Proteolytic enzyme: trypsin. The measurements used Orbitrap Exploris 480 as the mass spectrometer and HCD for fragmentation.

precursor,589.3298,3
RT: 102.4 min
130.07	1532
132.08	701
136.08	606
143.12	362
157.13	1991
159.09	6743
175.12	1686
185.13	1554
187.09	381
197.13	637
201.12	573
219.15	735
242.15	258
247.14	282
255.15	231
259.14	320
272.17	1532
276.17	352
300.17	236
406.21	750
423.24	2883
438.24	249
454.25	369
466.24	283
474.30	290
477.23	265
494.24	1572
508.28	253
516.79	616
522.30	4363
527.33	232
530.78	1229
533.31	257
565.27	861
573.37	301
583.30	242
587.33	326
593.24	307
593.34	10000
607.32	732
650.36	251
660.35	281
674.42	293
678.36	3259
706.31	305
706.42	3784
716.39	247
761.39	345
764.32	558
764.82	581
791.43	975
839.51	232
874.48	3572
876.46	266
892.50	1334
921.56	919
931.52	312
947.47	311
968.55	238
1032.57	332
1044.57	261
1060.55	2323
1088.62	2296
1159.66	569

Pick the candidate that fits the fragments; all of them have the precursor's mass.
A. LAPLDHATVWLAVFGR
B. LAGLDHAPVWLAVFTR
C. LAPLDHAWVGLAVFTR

The answer is LAGLDHAPVWLAVFTR, option B. Matches among the b and y ions: 3 for A, 18 for B and 11 for C.

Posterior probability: 0.99
Assignments: y_1 (175.12) | y_2 (276.17) | y_3 (423.24) | y_4 (522.30) | y_5 (593.34) | y_6 (706.42) | y_7 (892.50) | y_9 (1088.62) | y_10 (1159.66) | y_14(2+) (791.43) | b_2 (185.13) | b_3 (242.15) | b_6 (607.32) | b_7 (678.36) | b_9 (874.48) | b_10 (1060.55) | b_10(2+) (530.78) | b_11(2+) (587.33) | y_2-NH3 (259.14) | y_3-NH3 (406.21) | y_7-NH3(2+) (438.24) | b_7-H2O (660.35) | a_2 (157.13) | a_7 (650.36) | a_10 (1032.57) | int PV (197.13) | int VF-CO (219.15) | int VF (247.14) | int WL-CO (272.17) | int WL (300.17) | Imm-W (159.09)
Probably mixed in: YTFTLPIADATVSLVR (3+), giving y_4 (474.30) | y_5 (573.37) | y_6 (674.42) | y_9 (931.52)